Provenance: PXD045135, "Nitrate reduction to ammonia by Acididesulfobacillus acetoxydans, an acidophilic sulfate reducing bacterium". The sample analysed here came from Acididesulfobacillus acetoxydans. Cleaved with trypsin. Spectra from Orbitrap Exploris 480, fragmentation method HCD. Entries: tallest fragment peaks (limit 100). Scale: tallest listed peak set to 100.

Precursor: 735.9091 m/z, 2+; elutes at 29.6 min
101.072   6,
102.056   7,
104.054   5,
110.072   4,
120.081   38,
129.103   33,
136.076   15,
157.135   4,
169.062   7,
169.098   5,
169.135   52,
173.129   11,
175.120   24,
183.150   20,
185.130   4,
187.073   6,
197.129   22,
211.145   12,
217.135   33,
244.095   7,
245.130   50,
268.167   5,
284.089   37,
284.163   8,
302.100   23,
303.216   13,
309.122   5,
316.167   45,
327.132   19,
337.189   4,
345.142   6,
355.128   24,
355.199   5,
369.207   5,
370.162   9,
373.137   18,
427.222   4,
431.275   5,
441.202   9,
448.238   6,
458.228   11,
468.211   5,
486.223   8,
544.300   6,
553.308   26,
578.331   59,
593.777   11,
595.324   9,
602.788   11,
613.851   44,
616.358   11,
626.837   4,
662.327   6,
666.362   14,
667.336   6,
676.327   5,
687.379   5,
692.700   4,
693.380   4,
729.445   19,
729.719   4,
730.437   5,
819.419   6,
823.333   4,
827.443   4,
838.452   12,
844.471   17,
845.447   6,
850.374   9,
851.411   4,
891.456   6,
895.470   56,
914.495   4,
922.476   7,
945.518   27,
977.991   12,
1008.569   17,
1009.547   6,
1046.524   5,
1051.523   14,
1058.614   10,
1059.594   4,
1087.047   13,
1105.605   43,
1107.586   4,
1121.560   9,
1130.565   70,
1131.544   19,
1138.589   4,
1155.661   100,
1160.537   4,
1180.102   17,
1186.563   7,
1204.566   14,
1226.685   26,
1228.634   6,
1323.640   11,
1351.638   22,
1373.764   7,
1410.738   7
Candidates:
1) PFAPLTDLGQGAKR: 99%
Molecular formula: C66H107N19O19
Calculated monoisotopic mass: 1469.7991 Da
Matched intensity: 36%
Bonds covered: 10 of 13
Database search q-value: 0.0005
From protein: Aminopeptidase YpdF (DEACI_2490, A0A8S0WGS5)
Position in protein: 80-93
Taxon: Acididesulfobacillus acetoxydans
Peptide ends: one end was not made by the enzyme
Residues the ladder does not order: P4-L5, G9-Q10, G11-A12
Identified fragments: immonium Q 101.072 | immonium F 120.081 | y_1 175.120 | a_2 217.135 | b_2 245.130 | y_2 303.216 | b_3 316.167 | int PLTD 427.222 | y_4 431.275 | y_11 2+ 578.331 | y_12 2+ 613.851 | y_6 616.358 | y_13 2+ 687.379 | y_7 729.445 | y_8-NH3 827.443 | y_8 844.471 | y_9 945.518 | y_11 1155.661 | y_12 1226.685 | y_13 1373.764